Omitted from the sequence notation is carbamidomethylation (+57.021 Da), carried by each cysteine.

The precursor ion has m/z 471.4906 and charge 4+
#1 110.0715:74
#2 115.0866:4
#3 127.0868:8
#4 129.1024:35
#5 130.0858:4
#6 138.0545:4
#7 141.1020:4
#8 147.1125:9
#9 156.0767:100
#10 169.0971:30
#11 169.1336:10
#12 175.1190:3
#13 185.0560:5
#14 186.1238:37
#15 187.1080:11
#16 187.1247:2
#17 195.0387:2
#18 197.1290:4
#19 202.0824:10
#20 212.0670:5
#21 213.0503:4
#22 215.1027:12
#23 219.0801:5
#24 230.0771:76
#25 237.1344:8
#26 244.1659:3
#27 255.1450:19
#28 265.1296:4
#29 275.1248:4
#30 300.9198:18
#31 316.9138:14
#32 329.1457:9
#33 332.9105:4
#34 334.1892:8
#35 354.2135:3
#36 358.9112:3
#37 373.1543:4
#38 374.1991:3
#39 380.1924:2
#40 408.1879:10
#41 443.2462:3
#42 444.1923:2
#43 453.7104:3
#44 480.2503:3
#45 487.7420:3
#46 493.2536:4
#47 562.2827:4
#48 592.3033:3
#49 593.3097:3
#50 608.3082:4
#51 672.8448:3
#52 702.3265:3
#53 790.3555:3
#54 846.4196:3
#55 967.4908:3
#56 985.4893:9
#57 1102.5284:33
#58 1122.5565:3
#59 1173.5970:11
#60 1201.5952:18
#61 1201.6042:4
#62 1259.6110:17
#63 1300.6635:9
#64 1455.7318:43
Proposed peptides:
* VDNVPVHHHTHQQVVH, 0.99
Formula: C82H123N29O23
Precursor mass error: -0.7 ppm
Intensity explained: 57%
Cleavages seen: 10 of 15
Source protein: Uncharacterized protein LOC118276831 isoform X1 (LOC118276831, A0A9R0E061)
Neutral mass: 1881.933 Da
Cleavage: one end was not made by the enzyme
Peak assignments:
y1 +H 156.0767
y2 +V 255.1450
y3 +V 354.2135
y6++ +HQQ 374.1991
y8 +HT 985.4893
y8++ 493.2536
y9 +H 1122.5565
y10 +H 1259.6110
y12 +PV 1455.7318
b2 +VD 215.1027
b3 +N 329.1457
y2-H2O 237.1344
y5-NH3 593.3097
y8-H2O 967.4908
a2 187.1080
internal VP-CO 169.1336
internal VP 197.1290
internal DN-CO 202.0824
internal DN 230.0771
internal HH 275.1248
internal PVH 334.1892
internal PVHHH 608.3082
immonium H 110.0715

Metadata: Organisms in this study: Spodoptera frugiperda and Trichoplusia ni. Sample conditions: strain: Sf21; material: cells; extract: tryptic peptides, high pH reversed-phase prefractionated; method: MaxQuant Andromeda peak list, HCD FTMS. Protein cleavage by trypsin. The software merged each recognised isotope cluster into one peak at charge 1.